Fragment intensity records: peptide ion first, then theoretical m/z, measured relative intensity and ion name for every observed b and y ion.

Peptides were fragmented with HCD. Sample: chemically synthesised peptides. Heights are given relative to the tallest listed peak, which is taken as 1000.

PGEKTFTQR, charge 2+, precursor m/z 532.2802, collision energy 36
[966.500,630] y8
[909.479,220] y7
[780.436,460] y6
[660.335,20] b6
[652.341,1000] y5
[551.294,380] y4
[513.267,40] b5
[483.754,200] y8²⁺
[455.243,20] y7²⁺
[412.219,80] b4
[404.225,130] y3
[390.722,80] y6²⁺
[303.178,50] y2
[284.124,310] b3
[175.119,160] y1
[155.081,350] b2

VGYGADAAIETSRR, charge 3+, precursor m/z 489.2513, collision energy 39
[1146.586,20] y11
[1018.528,20] y9
[903.501,30] y8
[832.464,40] y7
[761.426,50] y6
[683.839,430] y13²⁺
[655.328,170] y12²⁺
[648.342,90] y5
[573.797,620] y11²⁺
[545.286,150] y10²⁺
[519.300,100] y4
[509.767,140] y9²⁺
[452.254,1000] y8²⁺
[418.252,30] y3
[416.735,130] y7²⁺
[381.217,90] y6²⁺
[331.220,20] y2
[324.675,30] y5²⁺
[260.154,80] y4²⁺
[175.119,750] y1
[157.097,180] b2

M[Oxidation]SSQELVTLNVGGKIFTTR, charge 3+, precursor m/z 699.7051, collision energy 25
[1518.900,20] y14
[1405.816,40] y13
[1306.748,70] y12
[1205.700,40] y11
[1119.535,20] b10
[1092.616,140] y10
[978.573,90] y9
[975.536,230] y18²⁺
[932.020,850] y17²⁺
[892.408,30] b8
[888.504,670] y16²⁺
[879.505,300] y8
[824.475,910] y15²⁺
[822.483,70] y7
[791.360,110] b7
[765.462,20] y6
[759.954,790] y14²⁺
[703.412,1000] y13²⁺
[692.292,110] b6
[653.878,910] y12²⁺
[637.367,120] y5
[603.354,180] y11²⁺
[579.208,130] b5
[546.812,160] y10²⁺
[524.283,70] y4
[489.790,60] y9²⁺
[450.165,90] b4
[440.256,80] y8²⁺
[411.745,30] y7²⁺
[377.214,30] y3
[322.107,110] b3
[235.075,680] b2
[175.119,60] y1

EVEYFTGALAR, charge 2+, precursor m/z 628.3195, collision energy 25
[1027.521,490] y9
[898.478,520] y8
[769.340,10] b6
[735.415,960] y7
[668.293,30] b5
[588.346,1000] y6
[521.224,70] b4
[514.264,30] y9²⁺
[487.299,580] y5
[449.743,50] y8²⁺
[430.277,80] y4
[368.211,40] y7²⁺
[359.240,130] y3
[358.161,320] b3
[246.156,110] y2
[229.118,360] b2
[175.119,50] y1

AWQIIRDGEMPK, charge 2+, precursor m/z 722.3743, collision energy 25
[1200.583,1000] b10
[1186.625,140] y10
[1069.542,360] b9
[1058.566,160] y9
[945.482,150] y8
[883.478,170] b7
[832.398,90] y7
[686.856,80] y11²⁺
[676.297,90] y6
[593.816,280] y10²⁺
[561.270,230] y5
[499.266,60] b4
[386.182,120] b3
[375.206,300] y3
[258.124,120] b2
[244.166,960] y2
[147.113,150] y1

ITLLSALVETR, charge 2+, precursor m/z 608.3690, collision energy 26
[1102.647,110] y10
[1001.599,390] y9
[888.515,470] y8
[775.431,1000] y7
[712.460,20] b7
[688.399,280] y6
[617.362,240] y5
[599.376,120] b6
[551.827,20] y10²⁺
[528.339,20] b5
[504.278,190] y4
[501.303,50] y9²⁺
[444.761,10] y8²⁺
[441.307,80] b4
[405.209,90] y3
[328.223,170] b3
[276.167,80] y2
[215.139,280] b2
[175.119,10] y1

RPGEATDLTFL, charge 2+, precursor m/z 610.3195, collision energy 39
[1088.537,30] b10
[941.469,250] b9
[840.421,200] b8
[727.337,1000] b7
[612.310,70] b6
[511.262,60] b5
[471.238,50] b9²⁺
[440.225,70] b4
[420.714,10] b8²⁺
[364.172,40] b7²⁺
[306.659,10] b6²⁺
[279.170,310] y2
[254.161,70] b2
[132.102,100] y1

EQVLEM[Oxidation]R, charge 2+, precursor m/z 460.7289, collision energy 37
[663.349,488] y5
[564.281,1000] y4
[451.197,854] y3
[357.177,49] b3
[322.154,634] y2
[282.644,98] y4²⁺
[258.108,488] b2
[175.119,561] y1

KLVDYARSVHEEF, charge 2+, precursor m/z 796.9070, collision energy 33
[1464.712,391] y12
[1351.628,797] y11
[1252.559,768] y10
[1169.643,290] b10
[1137.532,623] y9
[1032.584,319] b9
[974.469,217] y8
[732.859,116] y12²⁺
[714.367,957] b12²⁺
[676.318,290] y11²⁺
[649.846,1000] b11²⁺
[619.345,101] b5
[585.325,768] b10²⁺
[561.230,464] y4
[456.282,348] b4
[424.171,116] y3
[341.255,232] b3
[242.186,159] b2
[166.086,232] y1

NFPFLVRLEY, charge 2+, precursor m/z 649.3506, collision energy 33
[1036.583,1000] y8
[939.530,360] y7
[874.493,20] b7
[792.461,440] y6
[679.377,220] y5
[592.329,20] y9²⁺
[580.309,90] y4
[518.795,440] y8²⁺
[359.171,50] b3
[262.119,100] b2
[182.081,50] y1

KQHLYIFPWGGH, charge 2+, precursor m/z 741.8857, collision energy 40
[976.468,30] y8
[930.520,30] b7
[813.404,20] y7
[783.451,40] b6
[700.320,150] y6
[670.367,50] b5
[553.252,590] y5
[456.199,210] y4
[407.206,100] y7²⁺
[394.220,80] b3
[270.120,550] y3
[257.161,80] b2
[213.098,330] y2
[156.077,1000] y1

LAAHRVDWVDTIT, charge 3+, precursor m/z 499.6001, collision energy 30
[1264.643,50] b11
[1163.596,70] b10
[1048.569,50] b9
[949.500,90] b8
[763.421,120] b7
[689.367,20] b12²⁺
[632.825,410] b11²⁺
[582.301,1000] b10²⁺
[552.788,10] y9²⁺
[549.326,20] b5
[524.788,260] b9²⁺
[475.254,330] b8²⁺
[393.224,20] b4
[382.214,110] b7²⁺
[256.166,20] b3
[233.150,30] y2
[185.128,100] b2
[120.066,670] y1

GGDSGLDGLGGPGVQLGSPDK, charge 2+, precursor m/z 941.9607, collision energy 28
[1396.707,210] y15
[1380.675,30] b16
[1281.680,280] y14
[1267.591,30] b15
[1224.658,110] y13
[1139.533,50] b14
[1111.574,1000] y12
[1054.553,360] y11
[1040.464,20] b13
[997.531,360] y10
[900.479,30] y9
[886.390,80] b11
[843.457,30] y8
[829.369,60] b10
[827.426,20] y18²⁺
[783.910,30] y17²⁺
[772.347,220] b9
[744.389,250] y7
[698.857,20] y15²⁺
[659.263,70] b8
[616.330,190] y6
[602.242,130] b7
[503.246,290] y5
[487.215,120] b6
[446.225,100] y4
[374.131,80] b5
[359.193,340] y3
[317.109,50] b4
[230.077,30] b3
[147.113,40] y1

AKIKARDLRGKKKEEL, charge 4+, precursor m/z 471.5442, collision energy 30
[783.484,50] b7
[604.711,190] y15³⁺
[584.692,100] b15³⁺
[562.012,1000] y14³⁺
[550.843,480] y9²⁺
[541.677,30] b14³⁺
[524.318,210] y13³⁺
[498.663,30] b13³⁺
[494.301,60] y8²⁺
[481.619,20] y12³⁺
[392.245,130] b7²⁺
[200.139,90] b2
[132.102,50] y1